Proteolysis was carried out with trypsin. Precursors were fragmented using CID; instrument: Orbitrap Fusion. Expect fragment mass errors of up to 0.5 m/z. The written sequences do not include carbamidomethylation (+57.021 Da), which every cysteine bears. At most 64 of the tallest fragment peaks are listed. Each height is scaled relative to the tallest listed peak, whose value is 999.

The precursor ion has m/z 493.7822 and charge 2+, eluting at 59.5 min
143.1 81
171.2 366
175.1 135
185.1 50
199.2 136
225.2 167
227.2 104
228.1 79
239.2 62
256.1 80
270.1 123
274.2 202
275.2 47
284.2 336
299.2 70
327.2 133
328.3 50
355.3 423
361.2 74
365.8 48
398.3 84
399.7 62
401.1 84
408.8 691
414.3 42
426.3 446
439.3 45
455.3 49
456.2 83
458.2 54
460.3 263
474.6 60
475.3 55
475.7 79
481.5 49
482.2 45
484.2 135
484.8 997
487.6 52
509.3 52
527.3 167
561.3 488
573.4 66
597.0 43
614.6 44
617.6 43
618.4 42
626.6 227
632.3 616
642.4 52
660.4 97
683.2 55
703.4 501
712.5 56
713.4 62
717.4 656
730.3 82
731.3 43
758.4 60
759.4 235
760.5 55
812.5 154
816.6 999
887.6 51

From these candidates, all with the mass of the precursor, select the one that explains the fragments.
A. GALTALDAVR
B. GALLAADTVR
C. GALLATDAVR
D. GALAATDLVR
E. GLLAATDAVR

Which one? E, GLLAATDAVR. Ion matches (b and y): 9 for A, 8 for B, 11 for C, 5 for D and 16 for E.

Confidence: 99%
Peak assignments: 175.1 y1, 274.2 y2, 460.3 y4, 561.3 y5, 632.3 y6, 703.4 y7, 816.6 y8, 408.8 y8²⁺, 171.2 b2, 284.2 b3, 355.3 b4, 426.3 b5, 527.3 b6, 642.4 b7, 713.4 b8, 812.5 b9, 509.3 b6-H2O, 143.1 a2, 398.3 a5, 327.2 a4 or y3-H2O, 484.8 precursor-H2O²⁺